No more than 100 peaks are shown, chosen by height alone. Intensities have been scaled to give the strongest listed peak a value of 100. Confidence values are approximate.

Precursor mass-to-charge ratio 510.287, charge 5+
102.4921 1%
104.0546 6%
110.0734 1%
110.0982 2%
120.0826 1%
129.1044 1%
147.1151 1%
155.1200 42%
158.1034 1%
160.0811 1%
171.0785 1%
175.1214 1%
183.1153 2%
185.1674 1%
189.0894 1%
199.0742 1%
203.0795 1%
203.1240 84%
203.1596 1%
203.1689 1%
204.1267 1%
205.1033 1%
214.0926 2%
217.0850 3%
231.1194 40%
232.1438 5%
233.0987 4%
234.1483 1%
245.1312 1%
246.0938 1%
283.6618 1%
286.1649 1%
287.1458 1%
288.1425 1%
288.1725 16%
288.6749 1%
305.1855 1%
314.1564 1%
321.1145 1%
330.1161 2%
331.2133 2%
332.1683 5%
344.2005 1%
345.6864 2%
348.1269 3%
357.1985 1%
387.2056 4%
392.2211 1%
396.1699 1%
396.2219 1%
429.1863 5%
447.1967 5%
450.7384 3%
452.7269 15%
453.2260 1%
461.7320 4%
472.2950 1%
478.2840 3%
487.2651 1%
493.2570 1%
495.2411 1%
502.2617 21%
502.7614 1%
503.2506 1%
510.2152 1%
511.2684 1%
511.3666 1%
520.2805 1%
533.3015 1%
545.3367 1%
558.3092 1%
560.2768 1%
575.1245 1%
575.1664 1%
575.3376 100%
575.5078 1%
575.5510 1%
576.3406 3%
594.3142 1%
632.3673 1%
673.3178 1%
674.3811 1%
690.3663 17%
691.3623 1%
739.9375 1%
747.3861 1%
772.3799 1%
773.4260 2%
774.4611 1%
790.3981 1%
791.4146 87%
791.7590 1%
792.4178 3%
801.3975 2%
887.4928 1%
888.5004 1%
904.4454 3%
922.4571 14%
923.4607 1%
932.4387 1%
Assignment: EFHVVADTGIHARPATLLVQSASK
How sure: 60%
Assigned peaks: y5-H2O at 502.2617 | b15²⁺ at 801.3975 | y4 at 392.2211 | y1 at 147.1151 | b4-H2O at 495.2411 | y2 at 234.1483 | b3-H2O at 396.1699 | y5-NH3 at 503.2506 | b5-H2O at 594.3142 | y14²⁺ at 739.9375 | y5 at 520.2805 | imm(H) at 110.0734 | imm(F) at 120.0826 | y3 at 305.1855

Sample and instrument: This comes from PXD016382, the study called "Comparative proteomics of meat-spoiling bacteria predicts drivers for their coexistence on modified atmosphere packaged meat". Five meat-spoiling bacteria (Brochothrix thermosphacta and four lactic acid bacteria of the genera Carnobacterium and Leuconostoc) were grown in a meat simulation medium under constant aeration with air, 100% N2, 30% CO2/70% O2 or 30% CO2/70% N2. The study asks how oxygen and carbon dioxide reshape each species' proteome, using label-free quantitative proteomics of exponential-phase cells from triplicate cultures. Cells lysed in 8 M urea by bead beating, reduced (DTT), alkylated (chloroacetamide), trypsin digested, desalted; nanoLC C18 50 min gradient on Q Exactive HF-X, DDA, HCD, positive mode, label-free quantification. The sample: material: bacterial cells; medium: meat simulation medium; time: exponential growth phase. For digestion, trypsin was used. Fragmentation: HCD; instrument: Q Exactive HF-X.